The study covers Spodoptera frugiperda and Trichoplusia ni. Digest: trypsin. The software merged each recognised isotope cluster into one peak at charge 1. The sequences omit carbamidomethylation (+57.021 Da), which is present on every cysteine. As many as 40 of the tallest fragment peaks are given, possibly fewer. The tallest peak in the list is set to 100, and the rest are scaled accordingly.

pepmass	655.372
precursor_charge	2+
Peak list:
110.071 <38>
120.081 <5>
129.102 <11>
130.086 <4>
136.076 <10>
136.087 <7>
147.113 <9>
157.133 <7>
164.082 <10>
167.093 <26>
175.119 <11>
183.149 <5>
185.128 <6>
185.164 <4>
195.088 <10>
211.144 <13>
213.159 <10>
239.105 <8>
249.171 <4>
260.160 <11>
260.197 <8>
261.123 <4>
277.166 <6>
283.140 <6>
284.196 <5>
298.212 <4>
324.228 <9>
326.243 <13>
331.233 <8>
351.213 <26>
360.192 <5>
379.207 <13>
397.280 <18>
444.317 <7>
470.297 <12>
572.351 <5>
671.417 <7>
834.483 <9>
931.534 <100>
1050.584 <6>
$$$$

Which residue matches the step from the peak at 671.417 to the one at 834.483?
Taking the difference yields 163.066, in agreement with tyrosine (Y), residue mass 163.063.

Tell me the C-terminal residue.
Arginine, symbol R.

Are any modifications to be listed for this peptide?
No, there is none to report.

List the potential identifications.
ALGHPYVVQLGR
Conf.: 99%

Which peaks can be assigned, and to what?
* 110.071 = immonium H
* 136.076 = immonium Y
* 157.133 = a2
* 167.093 = internal GH-CO
* 175.119 = y1
* 185.128 = b2
* 195.088 = internal GH
* 261.123 = internal PY
* 351.213 = a4
* 360.192 = internal PYV
* 379.207 = b4
* 572.351 = y5
* 671.417 = y6
* 834.483 = y7
* 931.534 = y8

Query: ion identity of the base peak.
The peak at m/z 931.534 comes from y8, that is, the last 8 residues (PYVVQLGR), charge 1+.

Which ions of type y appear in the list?
y1, y5, y6, y7 and y8.